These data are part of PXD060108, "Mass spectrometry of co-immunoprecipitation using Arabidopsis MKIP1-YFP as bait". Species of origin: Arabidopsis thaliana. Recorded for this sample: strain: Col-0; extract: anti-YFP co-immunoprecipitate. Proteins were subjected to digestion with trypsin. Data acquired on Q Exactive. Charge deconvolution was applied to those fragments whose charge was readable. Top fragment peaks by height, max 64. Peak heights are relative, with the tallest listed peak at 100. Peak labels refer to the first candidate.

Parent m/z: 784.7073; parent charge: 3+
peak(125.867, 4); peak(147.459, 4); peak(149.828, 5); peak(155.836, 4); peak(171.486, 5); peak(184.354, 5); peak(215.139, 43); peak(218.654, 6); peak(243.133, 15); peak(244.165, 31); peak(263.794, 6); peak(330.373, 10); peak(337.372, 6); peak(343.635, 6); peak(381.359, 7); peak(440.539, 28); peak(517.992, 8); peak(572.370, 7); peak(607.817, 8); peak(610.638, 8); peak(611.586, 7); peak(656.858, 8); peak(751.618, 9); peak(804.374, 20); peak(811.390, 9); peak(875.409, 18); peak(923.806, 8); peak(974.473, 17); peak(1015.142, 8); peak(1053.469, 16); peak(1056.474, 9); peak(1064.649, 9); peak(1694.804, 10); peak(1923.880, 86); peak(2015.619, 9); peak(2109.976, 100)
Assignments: 244.165 = y2, 804.374 = y8, 875.409 = y9, 974.473 = y10, 1923.880 = y19, 2109.976 = y21, 243.133 = b2, 1053.469 = b10, 215.139 = a2
Interpretation: LESVDTSAVEPEVVAAESGSEPK + a sodium ion in place of a proton (+21.982 Da) (site open) (low)
Neutral mass: 2351.100 Da